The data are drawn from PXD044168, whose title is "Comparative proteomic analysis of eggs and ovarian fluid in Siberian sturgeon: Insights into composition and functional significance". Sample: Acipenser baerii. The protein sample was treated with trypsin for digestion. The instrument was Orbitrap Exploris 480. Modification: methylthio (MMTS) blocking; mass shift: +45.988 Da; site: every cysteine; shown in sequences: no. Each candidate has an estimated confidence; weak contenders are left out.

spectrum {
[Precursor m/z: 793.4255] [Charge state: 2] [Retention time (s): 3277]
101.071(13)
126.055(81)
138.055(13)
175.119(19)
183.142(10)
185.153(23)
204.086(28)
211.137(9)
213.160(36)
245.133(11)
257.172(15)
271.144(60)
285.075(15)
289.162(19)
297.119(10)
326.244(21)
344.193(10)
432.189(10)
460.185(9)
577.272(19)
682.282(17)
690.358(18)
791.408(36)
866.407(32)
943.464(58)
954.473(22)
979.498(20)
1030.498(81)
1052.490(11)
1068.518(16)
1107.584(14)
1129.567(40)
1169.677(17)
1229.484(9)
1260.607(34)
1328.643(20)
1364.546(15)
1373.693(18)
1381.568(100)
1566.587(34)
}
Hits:
#1 LVIMVSPQVSEPMR - probable
PTMs: none; Molecular formula: C69H120N18O20S2; Calculated mass: 1584.8368 Da; Share of listed intensity explained: 31%; Order taken from the database: L1-V2, P7-M13
Peaks accounted for:
* 175.119 = y1 +R
* 943.464 = y8
* 1030.498 = y9 +S
* 1129.567 = y10 +V
* 1260.607 = y11 +M
* 1373.693 = y12 +I
* 213.160 = b2 +LV
* 326.244 = b3 +I
* 101.071 = imm Q